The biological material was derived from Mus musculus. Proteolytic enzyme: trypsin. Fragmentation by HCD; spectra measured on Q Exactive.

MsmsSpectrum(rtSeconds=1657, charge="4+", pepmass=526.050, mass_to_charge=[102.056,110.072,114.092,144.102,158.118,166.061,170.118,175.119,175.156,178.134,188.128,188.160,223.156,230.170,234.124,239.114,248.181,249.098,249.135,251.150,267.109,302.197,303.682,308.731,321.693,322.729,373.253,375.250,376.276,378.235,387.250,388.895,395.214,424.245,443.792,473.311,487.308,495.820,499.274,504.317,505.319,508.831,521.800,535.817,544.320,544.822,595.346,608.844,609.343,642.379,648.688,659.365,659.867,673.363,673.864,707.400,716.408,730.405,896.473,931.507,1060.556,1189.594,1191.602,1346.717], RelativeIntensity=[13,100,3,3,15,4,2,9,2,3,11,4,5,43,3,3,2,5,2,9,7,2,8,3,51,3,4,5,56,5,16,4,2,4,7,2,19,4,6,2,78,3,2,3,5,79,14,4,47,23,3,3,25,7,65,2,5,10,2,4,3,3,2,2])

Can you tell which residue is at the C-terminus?
Lysine, K.

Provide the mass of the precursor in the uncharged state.
That works out to 2100.171 Da: (m/z − 1.00728) × 4.

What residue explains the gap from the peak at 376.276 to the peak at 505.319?
gap=129.043; residue=glutamate (E); residue mass=129.043

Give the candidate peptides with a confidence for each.
  (tmt)-GK(tmt)ELSDEELHEK(tmt): 99%

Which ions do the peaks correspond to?
376.28 y1
505.32 y2
642.38 y3
321.69 y3(2+)
378.24 y4(2+)
322.73 b2(2+)
387.25 b3(2+)
443.79 b4(2+)
487.31 b5(2+)
544.82 b6(2+)
609.34 b7(2+)
1346.72 b8
673.86 b8(2+)
730.41 b9(2+)
535.82 b6-18(2+)
223.16 internal LH-28
239.11 internal HE-28
249.10 internal HE-18
251.15 internal LH
267.11 internal HE
102.06 Imm-E
110.07 Imm-H
230.17 whole tag

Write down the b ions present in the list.
b2, b3, b4, b5, b6, b7, b8 and b9.

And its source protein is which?
Interferon-induced very large GTPase 1 (Gvin1, Q80SU7), residues 1883 to 1894.

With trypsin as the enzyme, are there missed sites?
1 altogether: after K2.